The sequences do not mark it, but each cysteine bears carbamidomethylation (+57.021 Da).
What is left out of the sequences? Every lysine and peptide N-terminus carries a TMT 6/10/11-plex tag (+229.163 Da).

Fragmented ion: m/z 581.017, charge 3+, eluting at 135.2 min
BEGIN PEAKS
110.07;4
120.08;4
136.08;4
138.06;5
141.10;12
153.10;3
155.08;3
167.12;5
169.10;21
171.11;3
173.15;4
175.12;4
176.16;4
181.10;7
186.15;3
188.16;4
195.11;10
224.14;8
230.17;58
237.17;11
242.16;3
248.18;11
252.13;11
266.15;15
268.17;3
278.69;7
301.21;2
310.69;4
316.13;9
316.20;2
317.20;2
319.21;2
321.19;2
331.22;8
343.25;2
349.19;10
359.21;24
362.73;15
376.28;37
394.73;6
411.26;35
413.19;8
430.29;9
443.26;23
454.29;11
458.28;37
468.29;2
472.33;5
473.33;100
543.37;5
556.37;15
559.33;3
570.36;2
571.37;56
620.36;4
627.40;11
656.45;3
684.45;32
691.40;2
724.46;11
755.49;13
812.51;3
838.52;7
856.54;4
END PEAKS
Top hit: EVLLATPPAM[+15.9949]PK (prob. 0.99)
PTMs: oxidation on M10 | Molecular formula: C74[13C]8H139N15[15N]2O21S | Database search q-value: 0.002 | Termini: one end was not made by the enzyme | Order not shown by the fragments: none
Peak identities: 376.28 y(1); 473.33 y(2); 237.17 y(2)++; 620.36 y(3); 310.69 y(3)++; 691.40 y(4); 394.73 y(5)++; 443.26 y(6)++; 359.21 b(1); 458.28 b(2); 571.37 b(3); 684.45 b(4); 755.49 b(5); 856.54 b(6); 556.37 y(3)-CH4SO; 278.69 y(3)-CH4SO++; 627.40 y(4)-CH4SO; 724.46 y(5)-CH4SO; 362.73 y(5)-CH4SO++; 411.26 y(6)-CH4SO++; 838.52 b(6)-H2O; 331.22 a(1); 430.29 a(2); 543.37 a(3); 656.45 a(4); 141.10 internal PA-CO; 167.12 internal PP-CO; 169.10 internal PA; 195.11 internal PP; 266.15 internal PPA; 316.13 internal PAM[+15.9949]; 413.19 internal PPAM[+15.9949]; 230.17 cleaved tag

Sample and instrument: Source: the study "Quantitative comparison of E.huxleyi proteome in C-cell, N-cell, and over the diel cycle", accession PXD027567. Sample: Emiliania huxleyi. Protease for the digest: trypsin. These are HCD spectra acquired on Q Exactive HF.